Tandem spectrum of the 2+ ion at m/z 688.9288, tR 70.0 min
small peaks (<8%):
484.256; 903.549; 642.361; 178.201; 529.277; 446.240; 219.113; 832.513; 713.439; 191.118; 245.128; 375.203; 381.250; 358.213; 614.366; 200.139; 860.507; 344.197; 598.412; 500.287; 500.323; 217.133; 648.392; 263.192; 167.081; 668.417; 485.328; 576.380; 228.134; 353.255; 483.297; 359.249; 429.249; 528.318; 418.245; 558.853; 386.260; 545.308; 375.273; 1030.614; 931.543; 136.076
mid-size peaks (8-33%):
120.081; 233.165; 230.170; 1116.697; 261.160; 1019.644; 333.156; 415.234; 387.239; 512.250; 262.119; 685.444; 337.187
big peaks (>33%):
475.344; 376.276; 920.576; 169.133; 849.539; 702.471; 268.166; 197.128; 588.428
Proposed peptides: {"LFPVAFNLVK[+229.1629]": 0.99}
Cleavages seen: 8 of 9
Protein match: SEC14-like protein 4 (Sec14l4, Q8R0F9)
Protein's organism: Mus musculus
Neutral mass: 1375.843 Da
Residues whose order the peaks leave open: L1-F2
Marked peaks:
  120.08 Imm-F
  169.13 internal PV-CO
  191.12 internal AF-CO
  197.13 internal PV
  200.14 internal NL-CO
  217.13 internal FP-CO
  219.11 internal AF
  228.13 internal NL
  230.17 whole tag
  233.17 a_2
  245.13 internal FP
  261.16 b_2
  262.12 internal FN
  268.17 internal PVA
  333.16 internal AFN
  344.20 internal FPV
  358.21 b_3
  359.25 y_1-NH3
  375.20 internal FNL
  376.28 y_1
  415.23 internal FPVA
  446.24 internal AFNL
  475.34 y_2
  500.32 a_5
  528.32 b_5
  529.28 internal PVAFN
  558.85 y_8++
  588.43 y_3
  642.36 internal PVAFNL
  685.44 y_4-NH3
  702.47 y_4
  832.51 y_5-NH3
  849.54 y_5
  903.55 y_6-NH3
  920.58 y_6
  1019.64 y_7
  1116.70 y_8

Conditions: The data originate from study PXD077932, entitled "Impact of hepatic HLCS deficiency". Sample origin: Mus musculus. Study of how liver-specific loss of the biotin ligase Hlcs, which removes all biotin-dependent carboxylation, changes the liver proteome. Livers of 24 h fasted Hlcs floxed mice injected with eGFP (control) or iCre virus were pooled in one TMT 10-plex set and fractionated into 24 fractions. Conditions of this sample: run type: fraction series; material: liver; genotype: Hlcs floxed; time: 24 h fasted; tmt mix: eGFP-injected control and iCre-injected Hlcs liver knockout; fraction: 24. Protein cleavage by trypsin. Mass spectrometer: Orbitrap Fusion Lumos. Fragmentation method: HCD.